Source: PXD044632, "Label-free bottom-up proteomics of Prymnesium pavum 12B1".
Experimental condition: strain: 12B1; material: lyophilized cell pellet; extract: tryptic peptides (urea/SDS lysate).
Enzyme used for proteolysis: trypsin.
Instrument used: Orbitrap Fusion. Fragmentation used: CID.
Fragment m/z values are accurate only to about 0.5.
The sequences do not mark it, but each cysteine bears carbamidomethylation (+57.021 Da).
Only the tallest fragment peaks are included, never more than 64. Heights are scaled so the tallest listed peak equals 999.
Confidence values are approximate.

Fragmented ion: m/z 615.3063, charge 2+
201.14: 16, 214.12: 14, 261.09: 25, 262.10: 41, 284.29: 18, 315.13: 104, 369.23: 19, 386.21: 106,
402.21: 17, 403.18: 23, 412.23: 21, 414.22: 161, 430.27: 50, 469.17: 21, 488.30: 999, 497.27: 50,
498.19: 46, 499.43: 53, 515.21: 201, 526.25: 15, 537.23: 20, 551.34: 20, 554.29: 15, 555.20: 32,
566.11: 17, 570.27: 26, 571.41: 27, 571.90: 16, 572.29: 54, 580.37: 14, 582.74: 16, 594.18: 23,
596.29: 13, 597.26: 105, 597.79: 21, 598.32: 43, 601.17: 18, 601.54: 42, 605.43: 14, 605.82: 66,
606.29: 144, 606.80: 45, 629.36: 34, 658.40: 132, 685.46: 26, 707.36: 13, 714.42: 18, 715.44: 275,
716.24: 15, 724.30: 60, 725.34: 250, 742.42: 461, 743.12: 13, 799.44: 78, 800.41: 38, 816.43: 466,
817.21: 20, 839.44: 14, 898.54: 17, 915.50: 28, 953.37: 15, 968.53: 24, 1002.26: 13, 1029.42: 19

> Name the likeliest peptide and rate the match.
1. AENVTGGIPESR [99%]

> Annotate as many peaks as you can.
- 488.30: y4
- 816.43: y8
- 742.42: b8
- 715.44: y7
- 725.34: b8-NH3
- 515.21: b5
- 414.22: b4
- 606.29: prec-H2O 2+
- 658.40: y6
- 386.21: a4
- 315.13: b3
- 799.44: y8-NH3
- 724.30: b8-H2O
- 572.29: b6
- 497.27: b5-H2O
- 262.10: y2
- 800.41: y8-NH3 isotope
- 629.36: b7
- 555.20: b6-NH3
- 915.50: y9
- 968.53: b10
- 839.44: b9

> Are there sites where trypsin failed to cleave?
Count: 0.

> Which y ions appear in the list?
y2, y4, y6, y7, y8 and y9.

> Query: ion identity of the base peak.
You are looking at y4 at m/z 488.30, which corresponds to the last 4 residues (PESR), charge 1+.